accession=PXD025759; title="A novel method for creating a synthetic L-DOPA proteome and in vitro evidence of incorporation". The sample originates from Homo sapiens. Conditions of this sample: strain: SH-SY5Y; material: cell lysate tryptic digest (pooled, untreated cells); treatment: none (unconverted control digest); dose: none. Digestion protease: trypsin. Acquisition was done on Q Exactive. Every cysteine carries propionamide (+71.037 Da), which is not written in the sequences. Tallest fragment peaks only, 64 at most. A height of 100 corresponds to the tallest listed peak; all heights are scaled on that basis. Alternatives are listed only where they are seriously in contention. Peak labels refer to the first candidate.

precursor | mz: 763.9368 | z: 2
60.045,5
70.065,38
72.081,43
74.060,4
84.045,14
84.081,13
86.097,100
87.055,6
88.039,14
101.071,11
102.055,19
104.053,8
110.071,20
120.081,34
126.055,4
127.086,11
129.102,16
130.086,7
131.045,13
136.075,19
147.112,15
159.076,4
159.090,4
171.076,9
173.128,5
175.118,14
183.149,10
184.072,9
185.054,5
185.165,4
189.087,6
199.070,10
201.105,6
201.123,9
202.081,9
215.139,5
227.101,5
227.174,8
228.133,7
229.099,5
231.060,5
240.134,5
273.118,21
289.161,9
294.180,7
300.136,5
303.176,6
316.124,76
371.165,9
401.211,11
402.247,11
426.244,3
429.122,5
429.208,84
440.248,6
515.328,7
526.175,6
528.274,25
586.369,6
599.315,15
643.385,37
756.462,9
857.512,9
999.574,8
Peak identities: {"immonium S": 60.045, "immonium V": 72.081, "immonium T": 74.060, "immonium L/I": 86.097, "immonium N": 87.055, "b1": 131.045, "y1": 175.118, "b2-H2O": 184.072, "b2": 202.081, "int. TL": 215.139, "int. IL": 227.174, "int. NL": 228.133, "y2": 289.161, "b3": 316.124, "a4": 401.211, "y3": 402.247, "b4": 429.208, "y4": 515.328, "b5": 528.274, "y5": 586.369, "b6": 599.315, "y6": 643.385, "y7": 756.462, "y8": 857.512}
Best hit: [+43.0058]-SANLVAATLGAILNR
How sure: very likely, 90%
Mods: carbamylation on the N-terminus | Calculated mass: 1525.8576 Da | Matched intensity: 56% | Cleavages seen: 14 of 14 | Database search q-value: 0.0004 | Order taken from the database: none